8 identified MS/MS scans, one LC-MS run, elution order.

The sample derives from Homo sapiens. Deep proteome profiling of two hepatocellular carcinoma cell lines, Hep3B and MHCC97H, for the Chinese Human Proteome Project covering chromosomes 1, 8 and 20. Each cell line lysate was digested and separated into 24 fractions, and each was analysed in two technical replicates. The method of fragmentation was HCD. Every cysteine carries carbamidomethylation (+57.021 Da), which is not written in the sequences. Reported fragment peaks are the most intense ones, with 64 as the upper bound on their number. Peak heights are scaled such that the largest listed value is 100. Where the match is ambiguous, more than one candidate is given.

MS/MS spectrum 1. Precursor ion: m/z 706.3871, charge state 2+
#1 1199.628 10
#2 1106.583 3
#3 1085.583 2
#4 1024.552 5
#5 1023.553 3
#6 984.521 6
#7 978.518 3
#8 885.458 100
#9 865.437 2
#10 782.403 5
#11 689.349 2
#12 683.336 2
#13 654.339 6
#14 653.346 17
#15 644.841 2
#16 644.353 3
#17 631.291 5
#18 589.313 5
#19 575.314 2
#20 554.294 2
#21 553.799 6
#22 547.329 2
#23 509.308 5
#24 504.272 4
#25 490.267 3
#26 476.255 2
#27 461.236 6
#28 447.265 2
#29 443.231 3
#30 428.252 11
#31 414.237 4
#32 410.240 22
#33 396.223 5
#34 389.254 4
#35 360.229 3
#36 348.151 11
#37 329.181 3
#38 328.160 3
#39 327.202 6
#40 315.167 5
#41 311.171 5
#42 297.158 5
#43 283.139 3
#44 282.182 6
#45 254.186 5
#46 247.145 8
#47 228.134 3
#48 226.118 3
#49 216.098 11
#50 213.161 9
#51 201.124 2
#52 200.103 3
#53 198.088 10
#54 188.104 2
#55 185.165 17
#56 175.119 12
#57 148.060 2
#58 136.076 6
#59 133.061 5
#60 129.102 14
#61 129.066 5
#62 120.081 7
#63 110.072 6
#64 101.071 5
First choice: VINTVPYDVVHR (confidence 0.90)
Molecular formula: C64H102N18O18
Monoisotopic mass: 1410.7619 Da
Bonds covered: 5 of 11
From protein: Trimethyllysine dioxygenase, mitochondrial (TMLHE, Q9NVH6)
Assignments: 110.072 (imm H); 136.076 (imm Y); 175.119 (y1); 185.165 (a2); 188.104 (internal NT-CO); 198.088 (internal NT-H2O); 201.124 (internal TV); 213.161 (b2); 216.098 (internal NT); 228.134 (internal IN); 297.158 (internal NTV-H2O); 311.171 (internal INT-H2O); 315.167 (internal NTV); 327.202 (b3); 329.181 (internal INT); 410.240 (b4-H2O); 428.252 (b4); 443.231 (y7++); 509.308 (b5-H2O); 885.458 (y7); 984.521 (y8); 1085.583 (y9); 1199.628 (y10)

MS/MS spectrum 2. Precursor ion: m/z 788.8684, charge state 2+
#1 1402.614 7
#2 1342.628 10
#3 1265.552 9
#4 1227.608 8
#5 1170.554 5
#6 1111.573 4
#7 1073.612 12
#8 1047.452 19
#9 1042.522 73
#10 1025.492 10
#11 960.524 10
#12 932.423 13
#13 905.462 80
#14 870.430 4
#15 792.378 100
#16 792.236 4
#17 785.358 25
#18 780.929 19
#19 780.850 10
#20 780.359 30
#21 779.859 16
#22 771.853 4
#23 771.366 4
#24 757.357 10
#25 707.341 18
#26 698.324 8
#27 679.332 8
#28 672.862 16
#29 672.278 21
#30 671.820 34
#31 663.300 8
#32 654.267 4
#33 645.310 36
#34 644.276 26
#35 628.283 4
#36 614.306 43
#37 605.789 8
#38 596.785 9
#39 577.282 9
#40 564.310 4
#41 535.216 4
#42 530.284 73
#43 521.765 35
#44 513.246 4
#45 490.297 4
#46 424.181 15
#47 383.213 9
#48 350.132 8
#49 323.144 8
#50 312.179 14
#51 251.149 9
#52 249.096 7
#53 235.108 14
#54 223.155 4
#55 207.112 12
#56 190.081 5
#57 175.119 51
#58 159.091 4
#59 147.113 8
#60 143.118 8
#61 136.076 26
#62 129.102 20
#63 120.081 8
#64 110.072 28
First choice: YAN[Deamidated]GQHLFDFAHR (confidence 0.99)
Molecular formula: C72H97N21O20
Monoisotopic mass: 1575.7219 Da
Bonds covered: 11 of 12
From protein: Galectin-4 (LGALS4, P56470)
Assignments: 110.072 (imm H); 120.081 (imm F); 136.076 (imm Y); 175.119 (y1); 207.112 (a2); 223.155 (internal HL-CO); 235.108 (b2); 251.149 (internal HL); 312.179 (y2); 323.144 (internal GQH); 350.132 (b3); 383.213 (y3); 513.246 (y8-NH3++); 521.765 (y8++); 530.284 (y4); 535.216 (b5); 577.282 (y9-NH3++); 605.789 (y10-NH3++); 614.306 (y10++); 628.283 (y5-NH3); 644.276 (a6); 645.310 (y5); 654.267 (b6-H2O); 663.300 (y11-NH3++); 671.820 (y11++); 672.278 (b6); 698.324 (y12-H2O++); 707.341 (y12++); 779.859 (p-H2O++); 780.359 (p-NH3++); 785.358 (b7); 792.378 (y6); 905.462 (y7); 932.423 (b8); 1025.492 (y8-NH3); 1042.522 (y8); 1047.452 (b9); 1227.608 (y10); 1265.552 (b11); 1342.628 (y11); 1402.614 (b12)

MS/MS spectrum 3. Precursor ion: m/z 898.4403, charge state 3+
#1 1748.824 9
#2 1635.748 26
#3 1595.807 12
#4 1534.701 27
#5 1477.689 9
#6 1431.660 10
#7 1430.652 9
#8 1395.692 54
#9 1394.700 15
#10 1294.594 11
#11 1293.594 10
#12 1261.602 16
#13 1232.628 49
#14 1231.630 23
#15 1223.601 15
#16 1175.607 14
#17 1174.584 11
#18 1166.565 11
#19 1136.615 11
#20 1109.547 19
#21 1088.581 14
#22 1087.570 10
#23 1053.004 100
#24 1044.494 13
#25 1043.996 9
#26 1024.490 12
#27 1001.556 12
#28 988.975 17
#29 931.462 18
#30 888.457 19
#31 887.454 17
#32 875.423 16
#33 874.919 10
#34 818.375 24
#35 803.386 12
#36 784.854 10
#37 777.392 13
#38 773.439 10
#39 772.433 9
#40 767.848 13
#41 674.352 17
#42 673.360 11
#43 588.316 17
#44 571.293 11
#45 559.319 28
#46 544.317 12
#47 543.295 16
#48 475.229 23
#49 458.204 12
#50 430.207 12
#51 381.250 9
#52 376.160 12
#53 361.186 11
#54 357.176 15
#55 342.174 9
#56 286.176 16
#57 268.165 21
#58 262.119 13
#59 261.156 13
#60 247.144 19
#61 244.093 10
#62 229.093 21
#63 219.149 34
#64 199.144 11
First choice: VFNNIGADLLTGSESENKEDGLQNK as its M+1 isotope (confidence 0.90)
Molecular formula: C113H182N32O44
Monoisotopic mass: 2691.2988 Da
Bonds covered: 17 of 24
From protein: SCY1-like protein 2 (SCYL2, Q6P3W7)
Assignments: 219.149 (a2); 229.093 (internal NN); 244.093 (internal EN); 247.144 (b2); 261.156 (y2); 262.119 (internal FN); 357.176 (internal IGAD); 361.186 (b3); 376.160 (internal FNN); 458.204 (b4-NH3); 475.229 (b4); 559.319 (y5); 571.293 (b5-NH3); 588.316 (b5); 674.352 (y6); 767.848 (y14++); 803.386 (y7); 818.375 (y15++); 874.919 (y16++); 875.423 (y16++ iso1); 931.462 (y17++); 988.975 (y18++); 1024.490 (y19++); 1043.996 (y20-H2O++); 1044.494 (y20-NH3++); 1053.004 (y20++); 1109.547 (y21++); 1166.565 (y22++); 1174.584 (y10); 1223.601 (y23++); 1261.602 (y11); 1477.689 (y13); 1534.701 (y14); 1635.748 (y15); 1748.824 (y16)
Likely co-fragmented peptide: VVSIYGSSIDVELQQR/2 at m/z 896.98, with 199.144 (b2); 286.176 (b3); 544.317 (y4); 673.360 (y5); 772.433 (y6); 887.454 (y7); 1087.570 (y9); 1231.630 (y11); 1394.700 (y12)

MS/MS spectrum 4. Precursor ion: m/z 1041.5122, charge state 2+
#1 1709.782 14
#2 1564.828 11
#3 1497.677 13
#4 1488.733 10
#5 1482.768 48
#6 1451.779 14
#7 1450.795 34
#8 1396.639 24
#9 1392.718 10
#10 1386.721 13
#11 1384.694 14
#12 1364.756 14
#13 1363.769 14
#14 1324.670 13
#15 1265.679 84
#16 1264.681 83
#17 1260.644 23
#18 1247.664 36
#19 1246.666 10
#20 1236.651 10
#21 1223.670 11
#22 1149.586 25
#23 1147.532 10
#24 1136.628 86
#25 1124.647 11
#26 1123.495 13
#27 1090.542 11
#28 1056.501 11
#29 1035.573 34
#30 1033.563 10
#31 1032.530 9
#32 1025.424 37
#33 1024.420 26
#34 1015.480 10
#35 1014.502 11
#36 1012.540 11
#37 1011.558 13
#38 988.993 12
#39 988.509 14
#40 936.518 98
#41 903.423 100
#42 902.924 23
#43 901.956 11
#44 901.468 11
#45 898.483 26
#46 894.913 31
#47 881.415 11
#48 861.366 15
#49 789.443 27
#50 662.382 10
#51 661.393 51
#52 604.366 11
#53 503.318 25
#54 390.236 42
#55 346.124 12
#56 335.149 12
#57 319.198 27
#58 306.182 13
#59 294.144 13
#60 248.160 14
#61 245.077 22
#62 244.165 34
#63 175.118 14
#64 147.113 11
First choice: DETGNNSVQTVFQGTLAATK as its M+1 isotope (confidence 0.90)
Molecular formula: C87H141N25O34
Monoisotopic mass: 2080.0073 Da
Bonds covered: 17 of 19
From protein: E3 ubiquitin-protein ligase RNF213 (RNF213, Q63HN8)
Assignments: 147.113 (y1); 245.077 (b2); 248.160 (y2); 319.198 (y3); 346.124 (b3); 390.236 (y4); 503.318 (y5); 604.366 (y6); 661.393 (y7); 789.443 (y8); 936.518 (y9); 1035.573 (y10); 1136.628 (y11); 1246.666 (y12-H2O); 1247.664 (y12-NH3); 1264.681 (y12); 1265.679 (y12 iso1); 1363.769 (y13); 1450.795 (y14); 1564.828 (y15)

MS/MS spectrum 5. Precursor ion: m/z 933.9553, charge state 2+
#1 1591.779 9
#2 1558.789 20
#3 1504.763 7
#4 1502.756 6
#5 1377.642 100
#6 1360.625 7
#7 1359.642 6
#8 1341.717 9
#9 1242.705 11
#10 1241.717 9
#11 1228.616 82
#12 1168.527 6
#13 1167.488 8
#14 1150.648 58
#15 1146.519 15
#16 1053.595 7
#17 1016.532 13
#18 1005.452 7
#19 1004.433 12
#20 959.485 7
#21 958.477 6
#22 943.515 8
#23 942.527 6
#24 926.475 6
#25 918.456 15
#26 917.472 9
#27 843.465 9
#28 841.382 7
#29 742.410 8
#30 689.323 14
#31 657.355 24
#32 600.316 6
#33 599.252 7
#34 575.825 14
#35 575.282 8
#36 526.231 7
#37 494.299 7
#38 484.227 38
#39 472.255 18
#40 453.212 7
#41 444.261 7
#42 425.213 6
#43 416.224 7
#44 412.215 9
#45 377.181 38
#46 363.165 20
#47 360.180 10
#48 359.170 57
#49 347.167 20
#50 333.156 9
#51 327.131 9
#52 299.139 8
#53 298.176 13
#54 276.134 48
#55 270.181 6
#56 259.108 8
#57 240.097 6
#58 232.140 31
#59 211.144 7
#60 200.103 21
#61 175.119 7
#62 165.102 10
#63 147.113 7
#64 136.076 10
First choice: FQTIPLYYIEDHN[Deamidated]GR (confidence 0.99)
Molecular formula: C86H123N21O26
Monoisotopic mass: 1865.8948 Da
Bonds covered: 10 of 14
From protein: Ribosome biogenesis protein BMS1 homolog (BMS1, Q14692)
Assignments: 136.076 (imm Y); 175.119 (y1); 211.144 (internal IP); 232.140 (y2); 259.108 (b2-NH3); 276.134 (b2); 299.139 (internal YY-CO); 327.131 (internal YY); 347.167 (y3); 359.170 (b3-H2O); 377.181 (b3); 472.255 (b4-H2O); 484.227 (y4); 599.252 (y5); 689.323 (y11++); 841.382 (y7); 1004.433 (y8); 1359.642 (y11-H2O); 1360.625 (y11-NH3); 1377.642 (y11); 1591.779 (y13)

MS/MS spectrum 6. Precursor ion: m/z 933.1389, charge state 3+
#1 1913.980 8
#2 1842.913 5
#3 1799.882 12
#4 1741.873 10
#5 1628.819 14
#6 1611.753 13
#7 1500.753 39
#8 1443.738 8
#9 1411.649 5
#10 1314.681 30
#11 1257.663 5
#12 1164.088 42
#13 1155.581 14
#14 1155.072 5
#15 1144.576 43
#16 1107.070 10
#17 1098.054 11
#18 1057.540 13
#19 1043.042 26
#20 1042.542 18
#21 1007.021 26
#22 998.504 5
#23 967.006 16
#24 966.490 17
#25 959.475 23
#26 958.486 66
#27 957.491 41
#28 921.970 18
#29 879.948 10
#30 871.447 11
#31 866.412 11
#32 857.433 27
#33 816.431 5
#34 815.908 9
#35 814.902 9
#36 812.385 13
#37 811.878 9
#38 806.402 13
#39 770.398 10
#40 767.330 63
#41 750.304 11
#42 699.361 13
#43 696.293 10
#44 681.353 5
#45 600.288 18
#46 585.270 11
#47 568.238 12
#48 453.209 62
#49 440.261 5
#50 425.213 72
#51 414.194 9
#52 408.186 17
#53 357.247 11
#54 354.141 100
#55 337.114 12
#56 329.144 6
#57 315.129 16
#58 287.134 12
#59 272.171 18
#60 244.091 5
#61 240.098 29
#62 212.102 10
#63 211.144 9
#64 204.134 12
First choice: QQNVDQAVATLQGEGLSVTGTVCHVGK as its M+1 isotope (confidence 0.90)
Molecular formula: C116H194N36O42S
Monoisotopic mass: 2795.3872 Da
Bonds covered: 20 of 26
Assignments: 204.134 (y2); 240.098 (b2-NH3); 244.091 (internal DQ); 315.129 (internal DQA); 329.144 (internal NVD); 354.141 (b3-NH3); 414.194 (internal VDQA); 440.261 (y4); 453.209 (b4-NH3); 568.238 (b5-NH3); 585.270 (b5); 600.288 (y5); 696.293 (b6-NH3); 699.361 (y6); 767.330 (b7-NH3); 806.402 (y16-NH3++); 814.902 (y16++); 857.433 (y8); 866.412 (b8-NH3); 871.447 (y17++); 921.970 (y18++); 957.491 (y19++); 958.486 (y9); 998.504 (y20-NH3++); 1007.021 (y20++); 1042.542 (y21++); 1043.042 (y21++ iso1); 1057.540 (y10); 1098.054 (y22-NH3++); 1144.576 (y11); 1155.072 (y23-H2O++); 1155.581 (y23-NH3++); 1164.088 (y23++); 1257.663 (y12); 1314.681 (y13); 1443.738 (y14); 1500.753 (y15); 1611.753 (y16-NH3); 1628.819 (y16); 1741.873 (y17); 1842.913 (y18); 1913.980 (y19)

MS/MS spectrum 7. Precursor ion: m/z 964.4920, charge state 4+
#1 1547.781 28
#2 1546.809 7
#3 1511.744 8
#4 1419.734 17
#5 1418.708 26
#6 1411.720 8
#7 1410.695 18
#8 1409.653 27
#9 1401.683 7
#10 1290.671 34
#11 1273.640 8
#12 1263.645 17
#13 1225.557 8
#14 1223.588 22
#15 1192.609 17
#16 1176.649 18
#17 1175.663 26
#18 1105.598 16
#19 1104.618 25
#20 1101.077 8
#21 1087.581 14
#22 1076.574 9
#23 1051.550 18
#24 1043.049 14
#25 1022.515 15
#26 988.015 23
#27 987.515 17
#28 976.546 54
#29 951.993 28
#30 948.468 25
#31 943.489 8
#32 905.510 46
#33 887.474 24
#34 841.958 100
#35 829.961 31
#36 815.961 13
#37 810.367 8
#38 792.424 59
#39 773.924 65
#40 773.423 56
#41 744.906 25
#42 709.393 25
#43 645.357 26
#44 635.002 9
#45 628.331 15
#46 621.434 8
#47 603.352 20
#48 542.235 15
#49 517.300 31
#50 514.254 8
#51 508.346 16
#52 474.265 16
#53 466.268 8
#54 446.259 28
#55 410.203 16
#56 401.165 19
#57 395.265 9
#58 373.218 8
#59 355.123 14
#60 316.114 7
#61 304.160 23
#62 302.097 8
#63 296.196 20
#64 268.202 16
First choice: [Carbamyl]-M[Oxidation]LVVLLQANRDPDAGIDEAQVEQDAQALFQAGELK (confidence 0.90)
Molecular formula: C165H268N46O58S
Monoisotopic mass: 3853.9156 Da
Bonds covered: 12 of 34
From protein: Annexin A5 (ANXA5, P08758)
Assignments: 316.114 (internal DEA); 446.259 (y4); 517.300 (y5); 628.331 (y6-NH3); 645.357 (y6); 792.424 (y7); 905.510 (y8); 976.546 (y9); 1087.581 (y10-NH3); 1104.618 (y10); 1175.663 (y11); 1223.588 (y23++); 1273.640 (y12-NH3); 1290.671 (y12); 1401.683 (y13-NH3); 1418.708 (y13); 1547.781 (y14)

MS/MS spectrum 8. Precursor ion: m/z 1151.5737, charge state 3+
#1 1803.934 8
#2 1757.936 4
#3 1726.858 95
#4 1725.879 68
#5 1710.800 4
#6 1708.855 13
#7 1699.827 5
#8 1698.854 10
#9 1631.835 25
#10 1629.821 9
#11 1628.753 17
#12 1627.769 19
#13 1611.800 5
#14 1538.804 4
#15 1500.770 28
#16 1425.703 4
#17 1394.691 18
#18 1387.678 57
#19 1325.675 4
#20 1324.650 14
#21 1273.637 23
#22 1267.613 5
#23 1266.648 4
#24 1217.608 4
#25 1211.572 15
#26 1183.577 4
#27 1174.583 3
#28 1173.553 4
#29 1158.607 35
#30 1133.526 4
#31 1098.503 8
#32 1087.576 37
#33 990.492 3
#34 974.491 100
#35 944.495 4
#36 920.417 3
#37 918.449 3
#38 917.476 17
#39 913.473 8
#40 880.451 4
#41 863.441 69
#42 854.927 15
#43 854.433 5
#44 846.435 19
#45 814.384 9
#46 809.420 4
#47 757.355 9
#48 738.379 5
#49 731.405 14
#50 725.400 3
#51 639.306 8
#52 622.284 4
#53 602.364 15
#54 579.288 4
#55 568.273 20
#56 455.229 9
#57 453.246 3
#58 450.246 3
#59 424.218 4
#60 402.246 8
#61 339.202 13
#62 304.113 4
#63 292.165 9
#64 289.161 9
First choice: YKYPSVACEILTSDVPQINDALGADESLLNR as its M+1 isotope (confidence 0.90)
Molecular formula: C150H239N39O52S
Monoisotopic mass: 3450.6977 Da
Bonds covered: 23 of 30
From protein: Serine/threonine-protein phosphatase 6 regulatory subunit 1 (PPP6R1, Q9UPN7)
Assignments: 289.161 (y2); 292.165 (b2); 304.113 (internal TSD); 339.202 (internal PQI); 402.246 (y3); 453.246 (internal PQIN); 455.229 (b3); 568.273 (internal PQIND); 602.364 (y5); 622.284 (b5-NH3); 639.306 (b5); 731.405 (y6); 738.379 (b6); 809.420 (b7); 814.384 (b14++); 846.435 (y7); 854.433 (y16-H2O++); 854.927 (b15-H2O++); 863.441 (y16++); 917.476 (y8); 974.491 (y9); 1087.576 (y10); 1098.503 (b9); 1158.607 (y11); 1183.577 (a10); 1211.572 (b10); 1273.637 (y12); 1324.650 (b11); 1387.678 (y13); 1425.703 (b12); 1500.770 (y14); 1611.800 (y15-NH3); 1627.769 (b14); 1708.855 (b15-H2O); 1725.879 (y16); 1726.858 (b15)